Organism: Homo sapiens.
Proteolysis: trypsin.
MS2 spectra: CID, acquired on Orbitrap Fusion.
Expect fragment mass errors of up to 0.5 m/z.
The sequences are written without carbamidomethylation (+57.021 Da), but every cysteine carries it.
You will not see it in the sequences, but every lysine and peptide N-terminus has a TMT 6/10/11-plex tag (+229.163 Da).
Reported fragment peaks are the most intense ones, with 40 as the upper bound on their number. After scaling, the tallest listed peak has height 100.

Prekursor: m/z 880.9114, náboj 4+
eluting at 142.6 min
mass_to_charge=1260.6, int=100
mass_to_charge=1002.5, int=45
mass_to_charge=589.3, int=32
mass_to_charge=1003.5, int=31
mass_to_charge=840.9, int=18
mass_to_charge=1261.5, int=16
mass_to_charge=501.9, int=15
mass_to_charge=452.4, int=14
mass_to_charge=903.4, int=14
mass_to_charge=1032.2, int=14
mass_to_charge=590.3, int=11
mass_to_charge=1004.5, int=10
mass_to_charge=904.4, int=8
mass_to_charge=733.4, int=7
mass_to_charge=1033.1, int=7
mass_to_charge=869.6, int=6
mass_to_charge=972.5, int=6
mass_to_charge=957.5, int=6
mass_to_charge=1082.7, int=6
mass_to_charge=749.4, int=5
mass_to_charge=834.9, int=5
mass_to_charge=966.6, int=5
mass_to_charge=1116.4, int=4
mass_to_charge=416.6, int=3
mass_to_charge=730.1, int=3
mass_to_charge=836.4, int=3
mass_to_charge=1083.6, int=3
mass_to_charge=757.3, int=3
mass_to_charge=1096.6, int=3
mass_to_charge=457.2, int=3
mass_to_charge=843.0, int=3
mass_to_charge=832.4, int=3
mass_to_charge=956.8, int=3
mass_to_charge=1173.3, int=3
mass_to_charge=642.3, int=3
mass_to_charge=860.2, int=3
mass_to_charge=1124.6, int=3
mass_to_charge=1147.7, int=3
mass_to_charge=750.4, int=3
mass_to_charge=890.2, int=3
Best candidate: GISMDVAVPEETGQDPALEVEQCSCPPGYR
Match confidence: probable
Close rivals: none in contention
Calculated mass: 3519.6159 Da
Bond coverage: 9 of 29
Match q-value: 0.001
Protein: Basement membrane-specific heparan sulfate proteoglycan core protein (HSPG2, P98160)
Residues: 1104-1133
Measured neutral mass: 3519.616 Da
Explained peaks: b7++ at 452.4; b8++ at 501.9; y5 at 589.3; y5 M+1 at 590.3; b5 at 733.4; y6 at 749.4; y6 M+1 at 750.4; b6 at 832.4; y7 at 836.4; b7 at 903.4; b7 M+1 at 904.4; b8 at 1002.5; y18++ at 1032.2; y9 at 1124.6